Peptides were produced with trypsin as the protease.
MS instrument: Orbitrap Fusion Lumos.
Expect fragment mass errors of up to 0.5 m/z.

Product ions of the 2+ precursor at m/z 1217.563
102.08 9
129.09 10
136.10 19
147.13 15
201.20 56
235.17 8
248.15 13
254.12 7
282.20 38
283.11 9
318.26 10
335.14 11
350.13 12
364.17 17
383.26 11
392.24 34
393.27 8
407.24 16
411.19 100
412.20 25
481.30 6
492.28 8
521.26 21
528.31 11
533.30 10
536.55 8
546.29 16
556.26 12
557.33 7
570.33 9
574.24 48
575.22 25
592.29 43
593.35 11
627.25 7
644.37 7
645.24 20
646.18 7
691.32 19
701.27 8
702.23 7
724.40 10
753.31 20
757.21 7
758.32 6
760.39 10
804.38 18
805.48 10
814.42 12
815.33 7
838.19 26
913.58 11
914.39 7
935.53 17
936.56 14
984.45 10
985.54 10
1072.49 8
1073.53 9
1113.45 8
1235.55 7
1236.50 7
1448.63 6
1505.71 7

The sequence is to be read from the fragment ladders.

The precursor m/z of 1217.563 at charge 2+ translates to a neutral mass of 2433.111 Da.

y ions: C-terminus first, starting mass water plus a proton (19.018):
y1 147.13: +128.11 = K/Q
y2 248.15: +101.02 = T
y3 335.14: +86.99 = S
y4 392.24: +57.10 = G
y5 521.26: +129.02 = E
y6 592.29: +71.03 = A
y7 691.32: +99.03 = V
y8 804.38: +113.06 = L/I
y9 935.53: +131.15 = M
y10 1072.49: +136.96 = H
y11 1235.55: +163.06 = Y
Between the last y ion and the whole peptide (MH+): 1198.57 = an unresolved gap

b ions in order from the N-terminus, measured from a proton (1.007):
b ion 282.20: +281.19 = an unresolved gap
b ion 411.19: +128.99 = E
b ion 574.24: +163.05 = Y
b ion 645.24: +71.00 = A
b ion 760.39: +115.15 = D

Across the two ladders, b 760.39 to the complement of y 1235.55: 439.19 = an unresolved gap

Result: [281.19 Da]EYAD[439.19 Da]YHMLVAEGST(K/Q), incomplete where a mass is shown. Each L may be isoleucine.

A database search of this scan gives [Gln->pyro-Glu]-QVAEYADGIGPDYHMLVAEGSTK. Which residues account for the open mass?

The gap of 281.19 is [Gln->pyro-Glu]-QVA, calculated 281.138.
The gap of 439.19 is GIGPD, calculated 439.207.
Whole peptide: calculated 2433.116 Da, measured 2433.111.

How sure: almost certain
Assignments: {"y1-H2O": 129.09, "Y immonium": 136.10, "y1": 147.13, "y2": 248.15, "a3": 254.12, "b3": 282.20, "y3-NH3": 318.26, "y3": 335.14, "a4": 383.26, "y4": 392.24, "b4": 411.19, "b4 M+1": 412.20, "y5": 521.26, "a5": 546.29, "b5-H2O": 556.26, "b5": 574.24, "y6": 592.29, "y6 M+1": 593.35, "b6-H2O": 627.25, "b6": 645.24, "b6 M+1": 646.18, "y7": 691.32, "y13 2+": 724.40, "y14 2+": 753.31, "b7": 760.39, "y8": 804.38, "y8 M+1": 805.48, "y16 2+": 838.19, "y9": 935.53, "y10": 1072.49, "y11": 1235.55}